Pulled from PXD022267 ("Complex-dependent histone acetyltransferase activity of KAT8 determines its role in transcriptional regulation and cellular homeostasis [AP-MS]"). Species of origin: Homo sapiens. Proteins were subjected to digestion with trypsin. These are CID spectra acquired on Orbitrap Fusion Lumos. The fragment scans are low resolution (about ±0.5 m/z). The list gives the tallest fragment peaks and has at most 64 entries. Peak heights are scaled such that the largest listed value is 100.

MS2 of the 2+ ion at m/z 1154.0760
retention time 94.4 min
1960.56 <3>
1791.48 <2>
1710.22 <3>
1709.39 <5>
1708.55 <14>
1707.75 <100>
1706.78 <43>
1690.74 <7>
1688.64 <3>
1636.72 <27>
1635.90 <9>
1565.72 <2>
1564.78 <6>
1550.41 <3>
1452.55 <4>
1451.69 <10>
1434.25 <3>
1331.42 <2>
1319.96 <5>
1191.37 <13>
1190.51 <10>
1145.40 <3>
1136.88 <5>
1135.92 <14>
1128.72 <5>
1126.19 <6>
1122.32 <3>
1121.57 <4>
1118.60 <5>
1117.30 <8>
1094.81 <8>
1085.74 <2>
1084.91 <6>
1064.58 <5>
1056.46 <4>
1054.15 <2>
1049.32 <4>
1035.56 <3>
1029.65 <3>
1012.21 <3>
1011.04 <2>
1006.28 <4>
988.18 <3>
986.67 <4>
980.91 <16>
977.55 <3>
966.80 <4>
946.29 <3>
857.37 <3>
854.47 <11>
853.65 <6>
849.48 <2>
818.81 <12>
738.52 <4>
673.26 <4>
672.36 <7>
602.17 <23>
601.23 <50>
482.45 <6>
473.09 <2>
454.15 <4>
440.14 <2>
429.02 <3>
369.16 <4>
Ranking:
#1 (tmtpro)-NVSTGDVNVEMNAAPGVDLT 90%
Modified residues: a TMTpro tag on the N-terminus | Molecular formula: C90[13C]7H160N24[15N]2O36S | Theoretical neutral mass: 2306.1385 Da | Backbone bonds with an ion: 6 of 19 | From protein: Keratin, type I cytoskeletal 10 (KRT10, P13645) | Residues: 296-315 | Precursor neutral mass: 2306.137 Da
Fragment ions:
mz,ion
601.23,y6
602.17,y6 isotope
672.36,y7
857.37,y9
977.55,b7
1190.51,b9
1564.78,b12
1565.72,b12 isotope
1635.90,b13
1688.64,b14-H2O
1706.78,b14